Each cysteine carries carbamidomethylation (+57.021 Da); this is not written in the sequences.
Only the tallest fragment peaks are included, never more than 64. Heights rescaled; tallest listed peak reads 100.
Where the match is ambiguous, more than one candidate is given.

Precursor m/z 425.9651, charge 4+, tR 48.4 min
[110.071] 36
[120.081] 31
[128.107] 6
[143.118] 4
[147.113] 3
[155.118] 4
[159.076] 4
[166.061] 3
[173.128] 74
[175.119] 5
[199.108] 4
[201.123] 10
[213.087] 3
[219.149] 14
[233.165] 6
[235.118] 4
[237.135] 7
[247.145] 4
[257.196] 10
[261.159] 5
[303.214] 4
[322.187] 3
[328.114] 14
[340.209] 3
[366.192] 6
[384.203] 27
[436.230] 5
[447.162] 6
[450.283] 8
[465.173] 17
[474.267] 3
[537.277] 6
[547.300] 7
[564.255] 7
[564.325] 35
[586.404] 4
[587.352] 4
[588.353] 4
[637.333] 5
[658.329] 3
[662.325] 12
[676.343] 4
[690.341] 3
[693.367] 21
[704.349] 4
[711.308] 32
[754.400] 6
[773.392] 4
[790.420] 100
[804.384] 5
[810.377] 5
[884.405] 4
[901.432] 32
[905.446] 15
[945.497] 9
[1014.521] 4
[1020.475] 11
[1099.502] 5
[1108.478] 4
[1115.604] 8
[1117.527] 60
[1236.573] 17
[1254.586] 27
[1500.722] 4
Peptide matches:
1. TVFVHPDDPENFRK, confident
Modified residues: none
Explained intensity: 70%
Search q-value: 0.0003
Order not shown by the fragments: T1-V2, F3-V4
Annotated peaks:
immonium H	110.071
immonium F	120.081
y1	147.113
a2	173.128
b2	201.123
PD internal	213.087
VF-CO internal	219.149
HP internal	235.118
VH internal	237.135
VF internal	247.145
y2	303.214
PDD internal	328.114
FVH internal	384.203
y3	450.283
HPDD internal	465.173
y4-NH3	547.300
y4	564.325
y5-NH3	676.343
y5	693.367
y6-NH3	773.392
y6	790.420
y7	905.446
y8	1020.475
y9	1117.527
y10-H2O	1236.573
y10	1254.586
y12	1500.722

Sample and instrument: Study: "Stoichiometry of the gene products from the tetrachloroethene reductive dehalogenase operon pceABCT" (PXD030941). The protein sample was treated with trypsin for digestion. These spectra were measured on Orbitrap Exploris 480.